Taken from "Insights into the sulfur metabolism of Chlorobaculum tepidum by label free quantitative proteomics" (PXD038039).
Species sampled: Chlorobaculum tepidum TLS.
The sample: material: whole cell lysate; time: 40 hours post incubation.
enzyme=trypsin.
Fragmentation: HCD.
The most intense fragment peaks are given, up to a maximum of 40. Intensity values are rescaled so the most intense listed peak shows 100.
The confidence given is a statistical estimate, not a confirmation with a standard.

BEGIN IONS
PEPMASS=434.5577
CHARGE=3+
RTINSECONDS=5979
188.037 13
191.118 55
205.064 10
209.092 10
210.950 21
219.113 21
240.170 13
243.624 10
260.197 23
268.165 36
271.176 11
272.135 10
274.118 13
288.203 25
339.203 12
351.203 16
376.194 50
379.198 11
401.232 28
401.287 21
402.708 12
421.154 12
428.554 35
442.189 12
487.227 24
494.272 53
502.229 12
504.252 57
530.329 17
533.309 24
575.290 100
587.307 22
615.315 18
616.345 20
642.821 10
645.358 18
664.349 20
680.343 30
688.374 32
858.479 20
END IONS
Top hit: QGEWRDELLR
Confidence in the match: 0.99
Modifications: none | Monoisotopic mass: 1300.6524 Da | Error: -0.9 ppm | Share of listed intensity explained: 25% | Bond coverage: 7 of 9 | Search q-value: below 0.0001 | Species: Chlorobaculum tepidum | Observed mass: 1300.651 Da | Residues whose order the peaks leave open: G2-E3, L9-R10
Explained peaks:
* 271.18 = y2-NH3
* 288.20 = y2
* 401.23 = y6++
* 401.29 = y3
* 428.55 = p-H2O+++
* 442.19 = b7-H2O++
* 494.27 = y7++
* 530.33 = y4
* 587.31 = y9++
* 645.36 = y5